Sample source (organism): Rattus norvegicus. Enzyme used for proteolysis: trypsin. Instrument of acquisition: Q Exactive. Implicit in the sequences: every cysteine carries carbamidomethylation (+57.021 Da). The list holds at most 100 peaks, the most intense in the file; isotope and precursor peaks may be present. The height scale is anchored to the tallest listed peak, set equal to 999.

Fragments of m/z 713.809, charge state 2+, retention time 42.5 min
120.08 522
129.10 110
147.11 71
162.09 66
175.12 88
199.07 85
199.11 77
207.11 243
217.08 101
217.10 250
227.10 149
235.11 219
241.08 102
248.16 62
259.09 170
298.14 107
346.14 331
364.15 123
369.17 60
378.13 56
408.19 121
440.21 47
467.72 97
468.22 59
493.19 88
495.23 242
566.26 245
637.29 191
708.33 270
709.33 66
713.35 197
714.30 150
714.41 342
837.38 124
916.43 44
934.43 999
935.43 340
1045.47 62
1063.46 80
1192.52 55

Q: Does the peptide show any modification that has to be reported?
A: No, none to report.

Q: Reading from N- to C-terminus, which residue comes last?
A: That is lysine (K).

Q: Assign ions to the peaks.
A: 120.08 -> imm(F) | 129.10 -> y(1)-H2O | 147.11 -> y(1) | 199.07 -> internal-SE-H2O | 199.11 -> internal-EP-CO | 207.11 -> a(2) | 217.08 -> internal-SE | 217.10 -> b(2)-H2O | 227.10 -> internal-EP | 235.11 -> b(2) | 241.08 -> internal-EE-H2O | 248.16 -> y(2) | 259.09 -> internal-EE | 298.14 -> internal-PEA | 346.14 -> b(3)-H2O | 364.15 -> b(3) | 408.19 -> y(3) | 440.21 -> internal-PEAAA | 467.72 -> y(9)^2+ | 468.22 -> y(9)^2+ isotope | 493.19 -> b(4) | 495.23 -> y(4) | 566.26 -> y(5) | 637.29 -> y(6) | 708.33 -> y(7) | 709.33 -> y(7) isotope | 837.38 -> y(8) | 916.43 -> y(9)-H2O | 934.43 -> y(9) | 935.43 -> y(9) isotope | 1045.47 -> y(10)-H2O | 1063.46 -> y(10) | 1192.52 -> y(11)

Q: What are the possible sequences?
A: FSEEPEAAASCTK
Posterior probability: 99%

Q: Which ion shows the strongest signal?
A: What appears at m/z 934.43 is y(9), namely the last 9 residues (PEAAASCTK), charge 1+.

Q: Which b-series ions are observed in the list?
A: b2, b3 and b4.

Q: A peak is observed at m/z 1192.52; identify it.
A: m/z 1192.52 is identified as y(11), representing the last 11 residues (EEPEAAASCTK), charge 1+.